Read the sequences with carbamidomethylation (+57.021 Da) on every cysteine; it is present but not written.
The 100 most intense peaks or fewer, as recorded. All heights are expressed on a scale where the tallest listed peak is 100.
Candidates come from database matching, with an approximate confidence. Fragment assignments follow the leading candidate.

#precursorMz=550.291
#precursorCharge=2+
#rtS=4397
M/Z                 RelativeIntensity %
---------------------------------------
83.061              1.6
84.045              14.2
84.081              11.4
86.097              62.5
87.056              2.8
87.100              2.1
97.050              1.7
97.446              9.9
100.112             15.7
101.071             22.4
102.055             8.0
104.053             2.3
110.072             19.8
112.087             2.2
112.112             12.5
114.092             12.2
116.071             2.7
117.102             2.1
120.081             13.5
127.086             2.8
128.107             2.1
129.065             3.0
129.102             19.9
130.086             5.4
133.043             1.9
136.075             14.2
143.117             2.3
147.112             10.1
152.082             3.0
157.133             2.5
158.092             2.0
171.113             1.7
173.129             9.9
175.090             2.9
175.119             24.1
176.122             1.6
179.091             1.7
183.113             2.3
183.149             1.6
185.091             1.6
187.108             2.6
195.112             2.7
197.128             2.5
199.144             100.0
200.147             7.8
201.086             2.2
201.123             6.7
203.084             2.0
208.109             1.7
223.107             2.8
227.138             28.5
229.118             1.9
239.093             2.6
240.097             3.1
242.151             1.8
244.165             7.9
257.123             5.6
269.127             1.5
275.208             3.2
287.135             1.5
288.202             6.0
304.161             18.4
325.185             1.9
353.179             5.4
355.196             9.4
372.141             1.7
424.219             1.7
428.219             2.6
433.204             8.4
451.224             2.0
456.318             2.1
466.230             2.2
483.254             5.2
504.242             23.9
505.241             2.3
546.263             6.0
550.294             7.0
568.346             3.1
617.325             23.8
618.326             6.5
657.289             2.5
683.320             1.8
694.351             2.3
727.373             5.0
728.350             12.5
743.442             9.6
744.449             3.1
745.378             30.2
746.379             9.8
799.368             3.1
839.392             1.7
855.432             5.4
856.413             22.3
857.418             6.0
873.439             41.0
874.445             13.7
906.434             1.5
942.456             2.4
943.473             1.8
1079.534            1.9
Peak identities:
- y1 +R, 175.119
- y2 +E, 304.161
- y3 +E, 433.204
- y4 +A, 504.242
- y5 +L, 617.325
- y6 +Q, 745.378
- y7 +Q, 873.439
- b2 +(+26.02)-SL, 227.138
- b3 +Q, 355.196
- b4 +Q, 483.254
- y1-NH3, 158.092
- y2-NH3, 287.135
- y6-H2O, 727.373
- y6-NH3, 728.350
- y7-H2O, 855.432
- y7-NH3, 856.413
- y7-H2O 2+, 428.219
- b4-NH3, 466.230
- a2, 199.144
- internal AE, 201.086
- internal LQ, 242.151
- internal QQ, 257.123
- imm(E-H2O), 84.045
- imm(L/I), 86.097
- imm(Q), 101.071
- imm(E), 102.055
- imm(R-NH3), 112.087
- imm(L/I) 13C, 87.100
- y1 13C, 176.122
- a2 13C, 200.147
- y4 13C, 505.241
- y5 13C, 618.326
- y6 13C, 746.379
- y7-NH3 13C, 857.418
- y7 13C, 874.445
Match: (+26.02)-SLQQLAEER
Conf.: fair, 70%
Alternatives: anything else (speculative, 30%)
Precursor neutral mass: 1098.567 Da

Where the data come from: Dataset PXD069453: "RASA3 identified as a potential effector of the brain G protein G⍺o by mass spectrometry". Origin (species): Mus musculus. Experimental condition: material: whole brain lysate immunoprecipitate; treatment: control IgG IP; extract: gel plug in-gel tryptic digest. Digestion enzyme: trypsin. How were the spectra acquired? On Q Exactive Plus, using HCD.